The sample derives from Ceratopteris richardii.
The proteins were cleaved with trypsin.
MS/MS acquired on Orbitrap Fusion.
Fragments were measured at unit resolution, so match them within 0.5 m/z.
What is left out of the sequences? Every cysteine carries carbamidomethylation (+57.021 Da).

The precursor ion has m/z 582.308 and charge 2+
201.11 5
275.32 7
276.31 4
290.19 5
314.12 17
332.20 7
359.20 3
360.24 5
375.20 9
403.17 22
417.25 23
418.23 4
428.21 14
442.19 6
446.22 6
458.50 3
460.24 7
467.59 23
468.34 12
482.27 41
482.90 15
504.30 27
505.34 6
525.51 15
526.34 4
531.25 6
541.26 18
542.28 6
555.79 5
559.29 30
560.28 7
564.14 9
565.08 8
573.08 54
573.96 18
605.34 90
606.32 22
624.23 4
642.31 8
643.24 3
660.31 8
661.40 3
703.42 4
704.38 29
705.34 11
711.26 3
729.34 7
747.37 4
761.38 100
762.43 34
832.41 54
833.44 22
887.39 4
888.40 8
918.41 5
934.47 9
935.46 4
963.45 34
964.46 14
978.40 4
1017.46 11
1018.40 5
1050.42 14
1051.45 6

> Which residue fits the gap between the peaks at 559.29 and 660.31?
The separation is 101.02, consistent with threonine (T) at residue mass 101.05.

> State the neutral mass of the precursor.
M = (m/z − 1.00728) × 2 = 1162.601 Da.

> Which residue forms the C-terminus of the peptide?
It is lysine (K).

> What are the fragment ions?
360.24 -> y3 | 417.25 -> y4 | 504.30 -> y5 | 605.34 -> y6 | 704.38 -> y7 | 761.38 -> y8 | 832.41 -> y9 | 963.45 -> y10 | 482.27 -> y10++ | 1050.42 -> y11 | 201.11 -> b2 | 332.20 -> b3 | 403.17 -> b4 | 460.24 -> b5 | 559.29 -> b6 | 660.31 -> b7 | 747.37 -> b8 | 918.41 -> b10 | 1017.46 -> b11 | 314.12 -> b3-H2O | 442.19 -> b5-H2O | 541.26 -> b6-H2O | 642.31 -> b7-H2O | 729.34 -> b8-H2O | 375.20 -> a4 | 531.25 -> a6 | 573.08 -> prec-H2O++ | 418.23 -> y4 13C | 505.34 -> y5 13C | 542.28 -> b6-H2O 13C | 560.28 -> b6 13C | 606.32 -> y6 13C | 643.24 -> b7-H2O 13C | 661.40 -> b7 13C | 705.34 -> y7 13C | 762.43 -> y8 13C | 833.44 -> y9 13C | 964.46 -> y10 13C | 1018.40 -> b11 13C | 1051.45 -> y11 13C

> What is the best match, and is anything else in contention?
1. ISMAGVTSGNVK (near certain)

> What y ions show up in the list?
y3, y4, y5, y6, y7, y8, y9, y10 and y11.

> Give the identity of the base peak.
The peak at m/z 761.38 comes from y8, that is, the last 8 residues (GVTSGNVK), charge 1+.

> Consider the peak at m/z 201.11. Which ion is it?
The ion b2 accounts for m/z 201.11: the first 2 residues (IS), charge 1+.